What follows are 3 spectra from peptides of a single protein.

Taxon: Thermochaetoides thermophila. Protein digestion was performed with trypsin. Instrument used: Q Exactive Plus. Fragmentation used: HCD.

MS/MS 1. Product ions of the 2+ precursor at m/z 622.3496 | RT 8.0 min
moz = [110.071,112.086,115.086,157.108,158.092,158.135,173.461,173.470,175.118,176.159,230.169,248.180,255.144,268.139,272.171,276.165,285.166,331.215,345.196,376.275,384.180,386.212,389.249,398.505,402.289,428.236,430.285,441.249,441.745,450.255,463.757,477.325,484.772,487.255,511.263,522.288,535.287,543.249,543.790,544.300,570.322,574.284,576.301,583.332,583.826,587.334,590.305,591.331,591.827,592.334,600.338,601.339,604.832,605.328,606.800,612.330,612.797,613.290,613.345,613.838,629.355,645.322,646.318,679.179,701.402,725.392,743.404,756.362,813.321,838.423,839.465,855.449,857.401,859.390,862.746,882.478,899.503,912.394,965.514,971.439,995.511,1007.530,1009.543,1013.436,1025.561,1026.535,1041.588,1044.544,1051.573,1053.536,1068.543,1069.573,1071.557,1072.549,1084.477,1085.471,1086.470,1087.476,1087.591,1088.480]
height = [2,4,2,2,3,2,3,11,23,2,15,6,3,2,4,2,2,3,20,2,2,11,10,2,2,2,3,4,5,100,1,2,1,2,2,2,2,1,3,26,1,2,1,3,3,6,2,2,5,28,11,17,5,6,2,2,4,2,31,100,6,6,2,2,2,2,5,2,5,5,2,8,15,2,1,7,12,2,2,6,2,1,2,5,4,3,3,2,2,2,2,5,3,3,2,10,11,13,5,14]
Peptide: [+229.1629]-DQRPELTR
Confidence: high
Peak labels:
112.086	Imm-R-17
157.108	y1-18
158.092	y1-17
175.118	y1
230.169	cleaved tag
276.165	y2
285.166	int. QR
345.196	b1
389.249	y3
441.249	y7-18^2
441.745	y7-17^2
450.255	y7^2
484.772	b6^2
511.263	int. QRPE
612.330	b3-17
613.345	precursor-18^2
613.838	precursor-17^2
629.355	b3
838.423	b5-17
855.449	b5
882.478	y7-17
899.503	y7
1041.588	a7
1051.573	b7-18
1069.573	b7

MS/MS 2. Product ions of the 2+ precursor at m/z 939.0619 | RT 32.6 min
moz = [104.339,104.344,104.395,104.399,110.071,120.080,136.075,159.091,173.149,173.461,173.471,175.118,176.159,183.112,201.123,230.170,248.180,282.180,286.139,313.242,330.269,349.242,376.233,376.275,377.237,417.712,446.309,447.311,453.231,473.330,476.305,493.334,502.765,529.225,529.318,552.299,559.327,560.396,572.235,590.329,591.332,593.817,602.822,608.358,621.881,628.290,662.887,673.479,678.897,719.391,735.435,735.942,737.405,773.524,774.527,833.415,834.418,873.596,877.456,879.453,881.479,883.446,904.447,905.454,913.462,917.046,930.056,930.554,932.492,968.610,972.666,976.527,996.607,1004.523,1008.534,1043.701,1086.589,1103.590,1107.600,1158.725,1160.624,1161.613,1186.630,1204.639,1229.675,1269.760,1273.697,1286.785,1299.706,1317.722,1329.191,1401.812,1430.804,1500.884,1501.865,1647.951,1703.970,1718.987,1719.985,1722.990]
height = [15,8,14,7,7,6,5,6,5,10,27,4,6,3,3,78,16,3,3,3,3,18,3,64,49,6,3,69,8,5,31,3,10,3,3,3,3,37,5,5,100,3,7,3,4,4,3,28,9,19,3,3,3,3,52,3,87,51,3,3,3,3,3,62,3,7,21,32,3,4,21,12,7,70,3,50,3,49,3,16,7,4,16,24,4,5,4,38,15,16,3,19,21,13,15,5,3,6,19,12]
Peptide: [+229.1629]-FVDQDAVVTLIAK[+229.1629]
Confidence: very high
Peak labels:
120.080	Imm-F
183.112	int. VT-18
201.123	int. VT
230.170	cleaved tag
286.139	int. DAV
349.242	a1
376.275	y1
377.237	b1
447.311	y2
476.305	b2
560.396	y3
591.332	b3
673.479	y4
719.391	b4
774.527	y5
834.418	b5
873.596	y6
877.456	a6
905.454	b6
930.056	precursor-18^2
930.554	precursor-17^2
972.666	y7
976.527	a7
1004.523	b7
1043.701	y8
1103.590	b8
1158.725	y9
1186.630	b9-18
1204.639	b9
1269.760	y10-17
1286.785	y10
1299.706	b10-18
1317.722	b10
1401.812	y11
1430.804	b11
1500.884	y12

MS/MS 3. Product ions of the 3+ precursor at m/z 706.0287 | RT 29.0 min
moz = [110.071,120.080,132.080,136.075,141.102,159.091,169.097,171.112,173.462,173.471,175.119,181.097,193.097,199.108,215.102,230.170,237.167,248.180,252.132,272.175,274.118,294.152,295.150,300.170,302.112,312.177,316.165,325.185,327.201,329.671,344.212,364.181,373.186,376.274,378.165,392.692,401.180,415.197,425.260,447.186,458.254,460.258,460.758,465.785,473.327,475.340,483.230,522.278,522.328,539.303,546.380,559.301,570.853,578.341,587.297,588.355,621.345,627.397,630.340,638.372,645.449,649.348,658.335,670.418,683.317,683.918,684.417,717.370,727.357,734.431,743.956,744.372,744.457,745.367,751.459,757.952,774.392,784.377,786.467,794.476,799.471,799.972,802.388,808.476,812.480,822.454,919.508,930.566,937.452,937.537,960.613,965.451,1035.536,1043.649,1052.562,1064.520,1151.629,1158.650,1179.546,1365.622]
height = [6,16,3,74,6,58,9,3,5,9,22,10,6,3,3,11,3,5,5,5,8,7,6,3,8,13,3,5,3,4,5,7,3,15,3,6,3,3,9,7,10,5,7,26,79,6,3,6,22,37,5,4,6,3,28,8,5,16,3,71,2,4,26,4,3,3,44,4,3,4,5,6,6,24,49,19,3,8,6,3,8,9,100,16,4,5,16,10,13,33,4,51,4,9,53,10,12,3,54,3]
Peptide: [+229.1629]-NNEASGYVDWLVNIHR
Confidence: very high
Peak labels:
110.071	Imm-H
136.075	Imm-Y
159.091	Imm-W
175.119	y1
215.102	int. VD
230.170	cleaved tag
272.175	int. WL-28
274.118	int. DW-28
295.150	y2-17
300.170	int. WL
302.112	int. DW
312.177	y2
327.201	int. LVN
344.212	b1
378.165	int. YVD
401.180	int. VDW
415.197	int. DWL
425.260	y3
458.254	b2
460.758	y7-17^2
522.278	y4-17
539.303	y4
559.301	a3
587.297	b3
621.345	y5-17
630.340	a4
638.372	y5
658.335	b4
717.370	a5
727.357	b5-18
734.431	y6-17
745.367	b5
751.459	y6
774.392	a6
784.377	b6-18
802.388	b6
937.452	a7
937.537	y7
965.451	b7
1035.536	y8-17
1052.562	y8
1064.520	b8
1151.629	y9
1179.546	b9
1365.622	b10

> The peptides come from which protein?
Putative ER to golgi transport protein (CTHT_0017030, G0S2F3, Chaetomium thermophilum).

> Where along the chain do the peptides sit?
DQRPELTR (321-328), FVDQDAVVTLIAK (697-709), NNEASGYVDWLVNIHR (943-958).

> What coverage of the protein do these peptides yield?
37 of 992 residues (4%).